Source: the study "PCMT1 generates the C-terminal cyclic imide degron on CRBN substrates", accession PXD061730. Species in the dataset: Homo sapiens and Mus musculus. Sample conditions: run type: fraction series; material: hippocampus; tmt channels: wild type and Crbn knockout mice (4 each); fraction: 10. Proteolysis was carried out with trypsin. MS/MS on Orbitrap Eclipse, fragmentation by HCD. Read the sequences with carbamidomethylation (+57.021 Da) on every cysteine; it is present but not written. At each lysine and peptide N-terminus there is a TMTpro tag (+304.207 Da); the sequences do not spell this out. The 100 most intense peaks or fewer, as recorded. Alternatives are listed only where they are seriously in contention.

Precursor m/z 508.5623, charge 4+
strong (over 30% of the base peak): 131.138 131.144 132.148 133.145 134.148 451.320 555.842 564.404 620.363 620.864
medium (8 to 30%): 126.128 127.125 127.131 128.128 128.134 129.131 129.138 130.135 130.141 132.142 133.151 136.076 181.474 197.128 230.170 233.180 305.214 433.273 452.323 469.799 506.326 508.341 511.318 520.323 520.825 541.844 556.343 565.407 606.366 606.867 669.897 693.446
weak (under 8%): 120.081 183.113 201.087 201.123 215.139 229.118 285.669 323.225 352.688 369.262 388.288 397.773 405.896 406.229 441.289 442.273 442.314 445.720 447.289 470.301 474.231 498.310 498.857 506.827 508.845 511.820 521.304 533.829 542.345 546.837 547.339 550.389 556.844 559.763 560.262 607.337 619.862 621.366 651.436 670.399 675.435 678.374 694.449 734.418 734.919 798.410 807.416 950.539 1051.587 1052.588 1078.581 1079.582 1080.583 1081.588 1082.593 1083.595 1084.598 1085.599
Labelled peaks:
- 451.320: y1
- 564.404: y2
- 693.446: y3
- 369.262: b1++
- 397.773: b2++
- 441.289: b3++
- 469.799: b4++
- 520.323: b5++
- 555.842: b6++
- 620.363: b7++
- 669.897: b8++
- 734.418: b9++
- 675.435: y3-H2O
- 511.318: b5-H2O++
- 546.837: b6-H2O++
- 201.087: int AE
- 201.123: int EV-CO
- 229.118: int EV
- 305.214: whole tag
- 126.128: reporter ion
- 127.125: reporter ion
- 127.131: reporter ion
- 128.128: reporter ion
- 128.134: reporter ion
- 129.131: reporter ion
- 129.138: reporter ion
- 130.135: reporter ion
- 130.141: reporter ion
- 131.138: reporter ion
- 131.144: reporter ion
- 132.142: reporter ion
- 132.148: reporter ion
- 133.145: reporter ion
- 133.151: reporter ion
- 134.148: reporter ion
- 452.323: y1 iso1
- 470.301: b4++ iso1
- 511.820: b5-H2O++ iso1
- 520.825: b5++ iso1
- 547.339: b6-H2O++ iso1
- 556.343: b6++ iso1
- 556.844: b6++ iso2
- 565.407: y2 iso1
- 620.864: b7++ iso1
- 621.366: b7++ iso2
- 670.399: b8++ iso1
- 694.449: y3 iso1
- 734.919: b9++ iso1
First choice: KGSGTAEVELK (0.99)
Modified residues: only the fixed ones; Elemental formula: C71[13C]21H158N16[15N]6O27; Theoretical neutral mass: 2030.2193 Da; Intensity explained: 77%; Bonds covered: 10 of 10; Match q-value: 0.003; Termini: one end was not made by the enzyme; Order not fixed by the main ion series: none